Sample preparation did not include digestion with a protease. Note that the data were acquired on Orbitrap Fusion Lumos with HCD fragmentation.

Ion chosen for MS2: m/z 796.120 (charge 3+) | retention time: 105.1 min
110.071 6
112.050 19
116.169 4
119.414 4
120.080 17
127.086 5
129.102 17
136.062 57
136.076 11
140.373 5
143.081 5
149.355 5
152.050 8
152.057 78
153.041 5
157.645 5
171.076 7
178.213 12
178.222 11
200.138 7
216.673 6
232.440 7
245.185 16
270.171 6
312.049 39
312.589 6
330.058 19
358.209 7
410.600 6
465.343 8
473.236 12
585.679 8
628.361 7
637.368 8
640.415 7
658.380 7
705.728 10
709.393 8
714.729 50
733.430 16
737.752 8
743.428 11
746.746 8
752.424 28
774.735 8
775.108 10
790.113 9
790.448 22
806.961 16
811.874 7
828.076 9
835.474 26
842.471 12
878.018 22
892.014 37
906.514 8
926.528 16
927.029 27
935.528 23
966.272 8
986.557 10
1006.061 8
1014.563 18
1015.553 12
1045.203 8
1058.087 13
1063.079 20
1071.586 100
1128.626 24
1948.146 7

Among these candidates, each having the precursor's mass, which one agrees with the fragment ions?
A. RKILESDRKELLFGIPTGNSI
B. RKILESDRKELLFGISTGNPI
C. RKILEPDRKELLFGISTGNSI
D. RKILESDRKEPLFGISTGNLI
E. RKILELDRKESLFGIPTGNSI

RKILESDRKEPLFGISTGNLI (D).

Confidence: secure, 98%
Identified fragments: 120.08 (F immonium), 245.19 (y2+), 628.36 (b10++), 640.42 (b5+), 733.43 (b12++), 790.11 (p-H2O+++), 790.45 (p-NH3+++), 806.96 (b13++), 835.47 (b14++), 842.47 (b7+), 892.01 (b15++), 926.53 (b16-H2O++), 927.03 (b16-H2O++ iso1), 935.53 (b16++), 1006.06 (b18-NH3++), 1014.56 (b18++), 1063.08 (b19-NH3++), 1071.59 (b19++)